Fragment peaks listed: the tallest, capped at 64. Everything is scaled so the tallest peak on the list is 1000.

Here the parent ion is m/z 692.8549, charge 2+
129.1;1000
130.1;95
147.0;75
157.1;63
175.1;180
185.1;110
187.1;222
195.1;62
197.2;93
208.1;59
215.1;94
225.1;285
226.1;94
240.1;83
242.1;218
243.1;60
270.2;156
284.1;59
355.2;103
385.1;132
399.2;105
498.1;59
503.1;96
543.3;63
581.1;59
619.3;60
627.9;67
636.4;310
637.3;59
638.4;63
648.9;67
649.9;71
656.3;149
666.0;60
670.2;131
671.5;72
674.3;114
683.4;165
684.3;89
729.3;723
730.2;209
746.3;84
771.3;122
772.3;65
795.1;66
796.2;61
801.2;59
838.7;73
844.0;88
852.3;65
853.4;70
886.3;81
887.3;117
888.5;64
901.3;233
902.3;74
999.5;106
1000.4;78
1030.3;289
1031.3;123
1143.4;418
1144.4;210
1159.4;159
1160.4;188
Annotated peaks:
  729.3 y_6+
  1143.4 y_10+
  636.4 y_11++
  1030.3 y_9+
  225.1 b_2-NH3+
  901.3 y_8+
  242.1 b_2+
  1144.4 y_10+ isotope
  730.2 y_6+ isotope
  175.1 y_1+
  656.3 b_6+
  1031.3 y_9+ isotope
  355.2 b_3+
  503.1 y_4+
  902.3 y_8+ isotope
  157.1 y_1-H2O+
  638.4 b_6-H2O+
Matches:
1. IKLEGDPENVDR (confidence 0.99)
PTMs: none | Formula: C58H97N17O22 | Monoisotopic mass: 1383.6994 Da | Bonds covered: 7 of 11 | Protein match: Drosophila dodeca-satellite protein 1 (Dp1, Q9U982) | Location: 424-435 | Protein's organism: Drosophila melanogaster

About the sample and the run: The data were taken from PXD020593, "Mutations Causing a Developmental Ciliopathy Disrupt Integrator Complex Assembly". The study covers Drosophila melanogaster and Homo sapiens. Sample conditions: strain: S2. The digestion used trypsin. The measurements were made on Orbitrap Fusion. Fragments were measured at unit resolution, so match them within 0.5 m/z.